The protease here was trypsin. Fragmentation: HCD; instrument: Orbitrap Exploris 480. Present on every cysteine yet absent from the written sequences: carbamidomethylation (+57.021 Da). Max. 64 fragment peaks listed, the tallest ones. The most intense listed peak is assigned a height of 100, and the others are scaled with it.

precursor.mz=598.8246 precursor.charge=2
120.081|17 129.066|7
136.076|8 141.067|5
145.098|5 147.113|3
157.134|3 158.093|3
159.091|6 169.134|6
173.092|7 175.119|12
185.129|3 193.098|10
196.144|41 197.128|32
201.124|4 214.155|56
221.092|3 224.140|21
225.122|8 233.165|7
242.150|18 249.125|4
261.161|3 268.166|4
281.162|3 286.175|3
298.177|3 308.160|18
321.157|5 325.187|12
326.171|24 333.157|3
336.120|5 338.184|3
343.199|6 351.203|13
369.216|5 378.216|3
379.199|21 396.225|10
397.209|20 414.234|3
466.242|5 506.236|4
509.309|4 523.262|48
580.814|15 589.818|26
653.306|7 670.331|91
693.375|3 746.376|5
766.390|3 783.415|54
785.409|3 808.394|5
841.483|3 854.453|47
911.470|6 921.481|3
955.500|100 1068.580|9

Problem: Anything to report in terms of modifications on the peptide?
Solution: The answer is no.

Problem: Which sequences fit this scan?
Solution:
#1 QLTALFGQYR - very high

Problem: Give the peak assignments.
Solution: y8 955.500 | y5 670.331 | a2 214.155 | y6 783.415 | y4 523.262 | y7 854.453 | precursor-18(2+) 589.818 | b3-17 326.171 | b2-18 224.140 | b4-17 397.209 | b2 242.150 | Imm-F 120.081 | y1 175.119 | b3-18 325.187 | b4-18 396.225 | y9 1068.580 | b2-17 225.122 | Imm-Y 136.076 | internal LF-28 233.165 | y5-17 653.306 | internal TA 173.092 | b3 343.199 | y3 466.242 | y2-17 321.157 | internal TA-28 145.098 | internal LTA-18 268.166 | b5-18 509.309 | y4-17 506.236 | internal LTA 286.175 | internal FGQ 333.157 | y2 338.184 | internal AL-28 157.134 | internal LF 261.161 | b4 414.234 | y6-17 766.390 | y1-17 158.093 | internal AL 185.129

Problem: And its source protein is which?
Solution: Phosphoenolpyruvate-dependent phosphotransferase system (ptsP, P37177, Escherichia coli), residues 158 to 167.